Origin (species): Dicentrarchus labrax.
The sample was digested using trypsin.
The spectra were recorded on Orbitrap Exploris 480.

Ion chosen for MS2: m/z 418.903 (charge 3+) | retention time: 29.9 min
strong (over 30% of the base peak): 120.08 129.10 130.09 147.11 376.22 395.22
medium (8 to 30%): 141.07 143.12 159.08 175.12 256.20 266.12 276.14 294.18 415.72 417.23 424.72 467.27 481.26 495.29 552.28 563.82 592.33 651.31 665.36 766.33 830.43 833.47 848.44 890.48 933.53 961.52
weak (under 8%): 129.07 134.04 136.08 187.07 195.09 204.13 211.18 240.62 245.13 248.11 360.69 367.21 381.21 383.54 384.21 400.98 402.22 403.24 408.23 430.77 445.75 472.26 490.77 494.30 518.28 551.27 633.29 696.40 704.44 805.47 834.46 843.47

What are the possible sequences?
AGHERPISLFK
Estimated confidence: 99%

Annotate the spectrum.
imm. F = 120.08, y1-H2O = 129.10, y9^3+ = 376.22, y1 = 147.11, y1-NH3 = 130.09, y10^3+ = 395.22, b8^2+ = 424.72, y8^2+ = 495.29, b9 = 961.52, y10^2+ = 592.33, y2 = 294.18, b8-H2O = 830.43, y9^2+ = 563.82, a9 = 933.53, b9^2+ = 481.26, b8-H2O^2+ = 415.72, b8 = 848.44, b5^2+ = 276.14, b3 = 266.12, b9-H2O^2+ = 472.26, y4 = 494.30, internal-GH = 195.09, b2 = 129.07, b7^2+ = 381.21, y3^2+ = 204.13, y7^2+ = 430.77, y6 = 704.44, b3-H2O = 248.11, b5 = 551.27